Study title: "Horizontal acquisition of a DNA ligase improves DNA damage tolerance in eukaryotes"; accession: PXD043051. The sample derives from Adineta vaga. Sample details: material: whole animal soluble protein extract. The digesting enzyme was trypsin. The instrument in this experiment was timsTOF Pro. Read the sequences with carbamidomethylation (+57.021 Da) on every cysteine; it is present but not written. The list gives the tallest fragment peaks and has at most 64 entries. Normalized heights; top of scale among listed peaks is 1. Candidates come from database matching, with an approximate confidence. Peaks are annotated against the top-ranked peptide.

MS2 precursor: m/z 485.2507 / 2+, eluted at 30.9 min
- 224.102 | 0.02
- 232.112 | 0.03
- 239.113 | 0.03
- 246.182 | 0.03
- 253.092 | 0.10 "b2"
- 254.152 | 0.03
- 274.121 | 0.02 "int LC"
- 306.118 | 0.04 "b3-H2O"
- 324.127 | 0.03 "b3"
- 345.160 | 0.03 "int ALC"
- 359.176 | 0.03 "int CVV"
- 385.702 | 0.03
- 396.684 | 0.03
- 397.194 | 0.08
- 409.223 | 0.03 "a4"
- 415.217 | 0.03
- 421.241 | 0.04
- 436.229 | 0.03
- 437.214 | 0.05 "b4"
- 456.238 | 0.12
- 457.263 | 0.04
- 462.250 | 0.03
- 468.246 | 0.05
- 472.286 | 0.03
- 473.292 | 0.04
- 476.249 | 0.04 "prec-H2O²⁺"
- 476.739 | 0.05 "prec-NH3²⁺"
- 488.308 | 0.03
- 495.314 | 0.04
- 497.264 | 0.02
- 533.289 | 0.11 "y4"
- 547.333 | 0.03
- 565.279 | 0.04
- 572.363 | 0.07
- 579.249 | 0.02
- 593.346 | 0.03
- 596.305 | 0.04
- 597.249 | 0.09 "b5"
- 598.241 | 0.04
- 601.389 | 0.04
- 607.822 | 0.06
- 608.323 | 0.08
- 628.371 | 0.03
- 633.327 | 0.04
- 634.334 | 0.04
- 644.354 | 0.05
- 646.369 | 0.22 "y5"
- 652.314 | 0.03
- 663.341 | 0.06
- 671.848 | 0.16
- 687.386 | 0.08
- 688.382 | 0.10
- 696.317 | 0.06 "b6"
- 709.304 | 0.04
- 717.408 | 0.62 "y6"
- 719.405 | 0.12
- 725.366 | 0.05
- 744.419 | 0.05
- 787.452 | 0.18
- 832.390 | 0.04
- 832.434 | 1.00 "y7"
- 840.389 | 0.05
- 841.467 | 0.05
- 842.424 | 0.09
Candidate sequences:
- HDALCVVR	99%
Mods: only the fixed ones
Theoretical neutral mass: 968.4862 Da
Matched intensity: 51%
Cleavages seen: 6 of 7
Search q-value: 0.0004